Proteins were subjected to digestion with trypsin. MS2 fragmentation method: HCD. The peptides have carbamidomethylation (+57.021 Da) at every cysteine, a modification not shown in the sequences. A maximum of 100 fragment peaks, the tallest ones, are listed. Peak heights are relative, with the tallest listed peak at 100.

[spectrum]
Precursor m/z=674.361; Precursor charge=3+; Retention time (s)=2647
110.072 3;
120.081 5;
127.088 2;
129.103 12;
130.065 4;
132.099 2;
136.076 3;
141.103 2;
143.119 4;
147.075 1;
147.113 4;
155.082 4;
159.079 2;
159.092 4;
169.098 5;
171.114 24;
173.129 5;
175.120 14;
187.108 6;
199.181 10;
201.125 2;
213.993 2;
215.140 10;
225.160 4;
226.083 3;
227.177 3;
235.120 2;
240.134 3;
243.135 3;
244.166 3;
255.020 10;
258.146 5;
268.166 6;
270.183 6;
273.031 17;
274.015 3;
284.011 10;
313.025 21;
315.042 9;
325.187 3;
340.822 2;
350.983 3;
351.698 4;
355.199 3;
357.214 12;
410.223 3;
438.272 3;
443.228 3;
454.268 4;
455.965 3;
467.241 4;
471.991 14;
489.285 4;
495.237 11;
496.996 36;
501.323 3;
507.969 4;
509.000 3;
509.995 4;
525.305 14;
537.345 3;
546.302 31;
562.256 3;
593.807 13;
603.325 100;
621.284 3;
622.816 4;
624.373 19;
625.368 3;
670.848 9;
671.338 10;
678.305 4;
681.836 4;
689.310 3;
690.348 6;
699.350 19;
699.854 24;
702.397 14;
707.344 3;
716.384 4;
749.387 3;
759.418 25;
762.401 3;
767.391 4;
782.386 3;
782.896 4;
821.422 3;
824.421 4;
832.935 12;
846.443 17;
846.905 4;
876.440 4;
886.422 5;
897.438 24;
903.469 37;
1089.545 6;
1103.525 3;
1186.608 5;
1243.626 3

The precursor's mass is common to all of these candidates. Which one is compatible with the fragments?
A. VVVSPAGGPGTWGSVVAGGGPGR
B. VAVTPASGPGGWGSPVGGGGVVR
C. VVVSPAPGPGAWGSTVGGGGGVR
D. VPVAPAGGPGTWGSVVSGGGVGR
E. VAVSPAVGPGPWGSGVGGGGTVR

E - VAVSPAVGPGPWGSGVGGGGTVR. Matched b and y ions: 2 for A, 4 for B, 5 for C, 1 for D and 23 for E.

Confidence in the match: 99%
Labelled peaks:
* 127.09 = internal GP-CO
* 141.10 = internal PA-CO
* 143.12 = a2
* 155.08 = internal GP
* 159.08 = internal GT
* 159.09 = imm W
* 169.10 = internal PA
* 171.11 = b2
* 173.13 = internal TV-CO
* 175.12 = y1
* 187.11 = internal VS
* 201.13 = internal TV
* 240.13 = internal AVS-H2O
* 258.15 = internal AVS
* 268.17 = internal PAV
* 270.18 = b3
* 325.19 = internal PAVG
* 351.70 = y8 2+
* 355.20 = internal AVSP
* 357.21 = b4
* 443.23 = y11-H2O 2+
* 454.27 = b5
* 489.29 = y5
* 495.24 = internal PGPWG
* 525.31 = b6
* 546.30 = y6
* 593.81 = y13 2+
* 603.33 = y7
* 624.37 = b7
* 670.85 = y15 2+
* 690.35 = y16-H2O 2+
* 699.35 = y16 2+
* 699.85 = y16 2+ iso1
* 702.40 = y8
* 759.42 = y9
* 824.42 = y19-NH3 2+
* 832.94 = y19 2+
* 846.44 = y10
* 876.44 = y20 2+
* 903.47 = y11
* 1089.55 = y12
* 1186.61 = y13
* 1243.63 = y14